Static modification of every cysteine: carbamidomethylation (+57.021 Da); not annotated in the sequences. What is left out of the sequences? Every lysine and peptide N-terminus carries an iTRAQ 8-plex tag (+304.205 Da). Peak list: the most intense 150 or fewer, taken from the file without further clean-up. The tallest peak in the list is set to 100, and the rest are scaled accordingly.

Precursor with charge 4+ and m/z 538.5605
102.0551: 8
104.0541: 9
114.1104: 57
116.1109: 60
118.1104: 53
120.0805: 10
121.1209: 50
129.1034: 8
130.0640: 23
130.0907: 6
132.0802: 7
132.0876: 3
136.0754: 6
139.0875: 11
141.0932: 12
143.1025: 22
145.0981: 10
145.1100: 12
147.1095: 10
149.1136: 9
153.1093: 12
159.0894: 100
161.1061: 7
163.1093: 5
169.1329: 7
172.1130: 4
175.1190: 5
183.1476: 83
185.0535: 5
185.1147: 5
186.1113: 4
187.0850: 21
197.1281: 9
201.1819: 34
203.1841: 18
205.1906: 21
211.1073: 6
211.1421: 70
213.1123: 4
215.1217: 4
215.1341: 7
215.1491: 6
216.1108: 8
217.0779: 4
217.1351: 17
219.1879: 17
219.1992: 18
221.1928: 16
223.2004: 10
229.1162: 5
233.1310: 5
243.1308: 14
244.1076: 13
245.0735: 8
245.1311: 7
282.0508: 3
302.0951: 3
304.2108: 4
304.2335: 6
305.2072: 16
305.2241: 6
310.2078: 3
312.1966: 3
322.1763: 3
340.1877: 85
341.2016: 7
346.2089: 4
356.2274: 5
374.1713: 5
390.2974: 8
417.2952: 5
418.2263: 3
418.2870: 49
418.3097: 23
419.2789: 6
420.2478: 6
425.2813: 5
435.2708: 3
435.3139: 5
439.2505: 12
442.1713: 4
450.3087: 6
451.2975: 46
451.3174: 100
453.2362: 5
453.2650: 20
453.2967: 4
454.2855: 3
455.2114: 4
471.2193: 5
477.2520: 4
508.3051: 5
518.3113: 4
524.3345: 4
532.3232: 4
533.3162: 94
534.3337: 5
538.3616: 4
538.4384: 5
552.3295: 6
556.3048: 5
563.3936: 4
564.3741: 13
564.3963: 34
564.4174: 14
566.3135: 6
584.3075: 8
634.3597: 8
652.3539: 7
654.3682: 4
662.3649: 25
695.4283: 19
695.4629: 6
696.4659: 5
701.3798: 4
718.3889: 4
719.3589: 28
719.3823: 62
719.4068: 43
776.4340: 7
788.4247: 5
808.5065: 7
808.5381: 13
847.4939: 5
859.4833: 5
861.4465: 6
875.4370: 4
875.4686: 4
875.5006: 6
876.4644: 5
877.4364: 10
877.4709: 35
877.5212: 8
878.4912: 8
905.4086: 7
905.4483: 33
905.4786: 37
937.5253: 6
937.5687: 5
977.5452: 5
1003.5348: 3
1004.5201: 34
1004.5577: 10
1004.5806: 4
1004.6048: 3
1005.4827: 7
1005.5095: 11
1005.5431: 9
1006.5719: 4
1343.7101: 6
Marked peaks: 451.3174 y1, 564.3963 y2, 695.4283 y3, 808.5381 y4, 937.5687 y5, 418.2870 b1, 533.3162 b2, 662.3649 b3, 719.3823 b4, 905.4786 b5, 1004.5201 b6, 1343.7101 b9, 701.3798 b4-H2O, 390.2974 a1, 634.3597 a3, 877.4709 a5, 302.0951 internal DEG, 322.1763 internal PLE-H2O, 340.1877 internal PLE, 374.1713 internal EIM, 439.2505 internal VPLE, 584.3075 internal PLEIM, 102.0551 immonium E, 104.0541 immonium M, 159.0894 immonium W, 114.1104 tag reporter, 116.1109 tag reporter, 118.1104 tag reporter, 121.1209 tag reporter
Call: LDEGWVPLEIMIK
Match confidence: almost certain, 99%
Modifications: only the fixed ones
Calculated monoisotopic mass: 2150.2271 Da
Mass error: -6.6 ppm
Intensity explained: 45%
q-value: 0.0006
Protein's organism: Felis catus

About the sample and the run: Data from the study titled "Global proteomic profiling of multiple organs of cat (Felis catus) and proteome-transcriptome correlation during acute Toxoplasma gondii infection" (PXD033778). Sample species: Felis catus. Sample conditions: time: 7 days post-infection. Enzymatic digestion was performed using trypsin. Recorded on TripleTOF 5600.